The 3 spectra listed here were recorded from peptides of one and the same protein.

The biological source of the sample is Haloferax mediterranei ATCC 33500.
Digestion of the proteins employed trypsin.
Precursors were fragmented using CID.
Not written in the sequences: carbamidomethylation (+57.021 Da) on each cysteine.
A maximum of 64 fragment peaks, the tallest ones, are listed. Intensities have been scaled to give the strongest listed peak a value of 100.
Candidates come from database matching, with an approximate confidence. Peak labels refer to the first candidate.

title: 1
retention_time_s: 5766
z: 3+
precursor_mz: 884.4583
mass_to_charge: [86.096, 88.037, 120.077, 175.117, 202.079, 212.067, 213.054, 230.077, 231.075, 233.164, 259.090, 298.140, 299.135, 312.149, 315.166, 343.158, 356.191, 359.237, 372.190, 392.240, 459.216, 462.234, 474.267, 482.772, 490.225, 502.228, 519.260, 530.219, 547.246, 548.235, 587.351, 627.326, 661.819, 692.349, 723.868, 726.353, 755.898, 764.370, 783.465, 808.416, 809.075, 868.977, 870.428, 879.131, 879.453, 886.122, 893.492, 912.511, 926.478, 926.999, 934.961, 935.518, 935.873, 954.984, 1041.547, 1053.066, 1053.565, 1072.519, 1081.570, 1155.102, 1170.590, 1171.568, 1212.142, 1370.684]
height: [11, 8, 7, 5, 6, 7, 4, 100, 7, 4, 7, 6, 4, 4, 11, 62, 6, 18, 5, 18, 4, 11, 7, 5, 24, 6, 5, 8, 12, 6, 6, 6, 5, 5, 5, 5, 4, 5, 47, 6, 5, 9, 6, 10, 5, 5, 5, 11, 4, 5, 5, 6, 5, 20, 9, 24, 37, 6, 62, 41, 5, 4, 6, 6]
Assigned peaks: [(175.117, "y1 +R"), (359.237, "y3 +AI"), (474.267, "y4 +D"), (587.351, "y5 +L"), (783.465, "y7 +PV"), (392.240, "y7²⁺"), (912.511, "y8 +E"), (1041.547, "y9 +E"), (1170.590, "y10 +E"), (1370.684, "y12 +TV"), (868.977, "y15²⁺ +RPI"), (926.478, "y16²⁺ +D"), (954.984, "y17²⁺ +G"), (1053.066, "y19²⁺ +PV"), (1081.570, "y20²⁺ +G"), (1155.102, "y21²⁺ +F"), (230.077, "b2 +DN"), (343.158, "b3 +L"), (490.225, "b4 +F"), (547.246, "b5 +G"), (870.428, "b16²⁺"), (934.961, "b17²⁺ +E"), (212.067, "b2-H2O"), (213.054, "b2-NH3"), (530.219, "b5-NH3"), (726.353, "b7-NH3"), (88.037, "a1"), (202.079, "a2"), (315.166, "a3"), (462.234, "a4"), (259.090, "EE internal"), (86.096, "imm. L/I"), (1053.565, "y19²⁺ 13C")]
What it could be: {"DNLFGPVGDRPITVEEEPVLDAIR": "99%"}

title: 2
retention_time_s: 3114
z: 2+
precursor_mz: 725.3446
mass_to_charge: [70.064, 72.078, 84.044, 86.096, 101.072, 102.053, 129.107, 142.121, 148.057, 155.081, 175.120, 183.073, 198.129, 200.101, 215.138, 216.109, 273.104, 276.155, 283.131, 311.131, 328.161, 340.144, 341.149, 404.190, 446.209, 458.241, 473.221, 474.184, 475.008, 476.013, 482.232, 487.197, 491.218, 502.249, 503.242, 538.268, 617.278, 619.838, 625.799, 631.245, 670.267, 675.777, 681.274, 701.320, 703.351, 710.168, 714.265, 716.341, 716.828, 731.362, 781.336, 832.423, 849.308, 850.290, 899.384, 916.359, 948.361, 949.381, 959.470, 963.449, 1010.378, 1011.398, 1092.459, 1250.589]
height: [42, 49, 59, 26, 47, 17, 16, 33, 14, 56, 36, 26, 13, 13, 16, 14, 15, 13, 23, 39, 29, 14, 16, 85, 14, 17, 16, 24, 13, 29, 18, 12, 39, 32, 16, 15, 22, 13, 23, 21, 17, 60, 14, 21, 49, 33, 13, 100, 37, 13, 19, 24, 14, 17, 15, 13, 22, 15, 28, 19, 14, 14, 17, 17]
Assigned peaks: [(175.120, "y1 +R"), (404.190, "y4 +GGD"), (703.351, "y6 +WL"), (959.470, "y8 +QQ"), (1250.589, "y10 +QY"), (625.799, "y10²⁺"), (200.101, "b2 +QA"), (328.161, "b3 +Q"), (491.218, "b4 +Y"), (617.278, "y10-NH3²⁺"), (311.131, "b3-NH3"), (101.072, "a1"), (716.341, "prec-H2O²⁺"), (716.828, "prec-NH3²⁺"), (84.044, "imm. Q-NH3"), (86.096, "imm. L/I")]
What it could be: {"QAQYQQWLGGDR": "99%"}

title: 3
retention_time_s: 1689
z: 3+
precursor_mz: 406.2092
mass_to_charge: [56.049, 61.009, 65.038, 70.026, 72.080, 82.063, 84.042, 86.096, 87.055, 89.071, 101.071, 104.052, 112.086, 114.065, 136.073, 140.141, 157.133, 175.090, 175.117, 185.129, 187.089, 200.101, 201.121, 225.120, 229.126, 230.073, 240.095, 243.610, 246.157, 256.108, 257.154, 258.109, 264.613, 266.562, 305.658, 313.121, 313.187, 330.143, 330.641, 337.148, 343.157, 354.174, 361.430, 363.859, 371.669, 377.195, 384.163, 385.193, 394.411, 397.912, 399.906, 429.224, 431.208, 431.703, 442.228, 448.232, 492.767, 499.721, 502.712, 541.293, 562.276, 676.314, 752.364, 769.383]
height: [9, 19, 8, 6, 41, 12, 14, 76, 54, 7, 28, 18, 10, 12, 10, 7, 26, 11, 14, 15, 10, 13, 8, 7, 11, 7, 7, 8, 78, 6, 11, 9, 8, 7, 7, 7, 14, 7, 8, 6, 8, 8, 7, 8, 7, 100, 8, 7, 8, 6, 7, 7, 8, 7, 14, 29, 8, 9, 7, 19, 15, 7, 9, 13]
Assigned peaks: [(175.117, "y1 +R"), (246.157, "y2 +A"), (377.195, "y3 +M"), (448.232, "y4 +A"), (562.276, "y5 +N"), (676.314, "y6 +N"), (185.129, "b2 +IA"), (313.187, "b3 +Q"), (442.228, "b4 +E"), (541.293, "b5 +V"), (769.383, "b7 +NN"), (229.126, "y2-NH3"), (431.208, "y4-NH3"), (752.364, "b7-NH3"), (157.133, "a2"), (200.101, "AQ internal"), (240.095, "QE-H2O internal"), (258.109, "QE internal"), (72.080, "imm. V"), (86.096, "imm. L/I"), (87.055, "imm. N"), (101.071, "imm. Q"), (104.052, "imm. M"), (112.086, "imm. R-NH3")]
What it could be: {"IAQEVNNAMAR": "99%"}

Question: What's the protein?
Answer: Extracellular solute-binding protein (rbsB-2, I3R826).

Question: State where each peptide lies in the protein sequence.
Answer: QAQYQQWLGGDR (109-120), DNLFGPVGDRPITVEEEPVLDAIR (266-289), IAQEVNNAMAR (479-489).

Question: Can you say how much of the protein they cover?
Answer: 47 of 511 amino acid residues (9%).